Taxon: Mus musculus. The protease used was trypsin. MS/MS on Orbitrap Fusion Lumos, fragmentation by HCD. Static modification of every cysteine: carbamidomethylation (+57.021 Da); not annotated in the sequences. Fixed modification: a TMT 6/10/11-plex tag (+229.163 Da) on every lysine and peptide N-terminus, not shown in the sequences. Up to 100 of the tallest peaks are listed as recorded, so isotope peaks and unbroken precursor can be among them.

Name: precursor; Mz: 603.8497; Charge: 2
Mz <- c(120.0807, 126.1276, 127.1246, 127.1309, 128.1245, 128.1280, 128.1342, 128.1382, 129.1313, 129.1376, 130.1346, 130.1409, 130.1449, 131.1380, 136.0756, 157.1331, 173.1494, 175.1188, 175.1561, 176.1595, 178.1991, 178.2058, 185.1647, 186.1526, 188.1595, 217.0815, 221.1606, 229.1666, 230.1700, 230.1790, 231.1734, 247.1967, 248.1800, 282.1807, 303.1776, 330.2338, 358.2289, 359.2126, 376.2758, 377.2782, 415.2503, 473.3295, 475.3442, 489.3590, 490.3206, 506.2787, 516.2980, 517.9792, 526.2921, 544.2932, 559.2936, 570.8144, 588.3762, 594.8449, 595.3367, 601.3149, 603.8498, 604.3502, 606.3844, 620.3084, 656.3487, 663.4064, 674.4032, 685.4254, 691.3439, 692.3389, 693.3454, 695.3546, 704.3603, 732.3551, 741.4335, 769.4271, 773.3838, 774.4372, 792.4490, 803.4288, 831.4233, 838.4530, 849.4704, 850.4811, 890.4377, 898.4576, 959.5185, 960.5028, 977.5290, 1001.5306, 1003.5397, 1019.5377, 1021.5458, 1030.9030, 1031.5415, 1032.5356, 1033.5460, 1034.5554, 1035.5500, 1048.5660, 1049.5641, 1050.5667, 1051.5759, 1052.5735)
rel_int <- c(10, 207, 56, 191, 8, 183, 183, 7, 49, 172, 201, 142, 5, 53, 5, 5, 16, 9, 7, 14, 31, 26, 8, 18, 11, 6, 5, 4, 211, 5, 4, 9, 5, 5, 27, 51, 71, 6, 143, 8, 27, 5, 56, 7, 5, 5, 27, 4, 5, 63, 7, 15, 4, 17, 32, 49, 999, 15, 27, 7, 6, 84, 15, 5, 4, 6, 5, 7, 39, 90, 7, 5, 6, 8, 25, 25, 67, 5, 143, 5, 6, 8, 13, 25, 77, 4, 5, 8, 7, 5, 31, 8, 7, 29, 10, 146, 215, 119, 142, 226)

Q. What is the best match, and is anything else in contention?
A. {"QGEGMVK": 0.99}

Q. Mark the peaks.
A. 376.2758 is y1 | 475.3442 is y2 | 606.3844 is y3 | 663.4064 is y4 | 792.4490 is y5 | 849.4704 is y6 | 358.2289 is b1 | 415.2503 is b2 | 544.2932 is b3 | 601.3149 is b4 | 732.3551 is b5 | 831.4233 is b6 | 588.3762 is y3-H2O | 774.4372 is y5-H2O | 330.2338 is a1 | 516.2980 is a3 | 704.3603 is a5 | 803.4288 is a6 | 594.8449 is precursor-H2O++ | 595.3367 is precursor-NH3++ | 603.8498 is precursor++ | 230.1700 is tag ion | 126.1276 is reporter ion | 127.1246 is reporter ion | 127.1309 is reporter ion | 128.1245 is reporter ion | 128.1280 is reporter ion | 128.1342 is reporter ion | 128.1382 is reporter ion | 129.1313 is reporter ion | 129.1376 is reporter ion | 130.1346 is reporter ion | 130.1409 is reporter ion | 130.1449 is reporter ion | 131.1380 is reporter ion | 231.1734 is tag ion iso1 | 377.2782 is y1 iso1 | 604.3502 is precursor++ iso1 | 850.4811 is y6 iso1

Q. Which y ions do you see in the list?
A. y1, y2, y3, y4, y5 and y6.

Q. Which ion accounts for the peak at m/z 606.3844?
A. It is y3 at m/z 606.3844: the last 3 residues (MVK), charge 1+.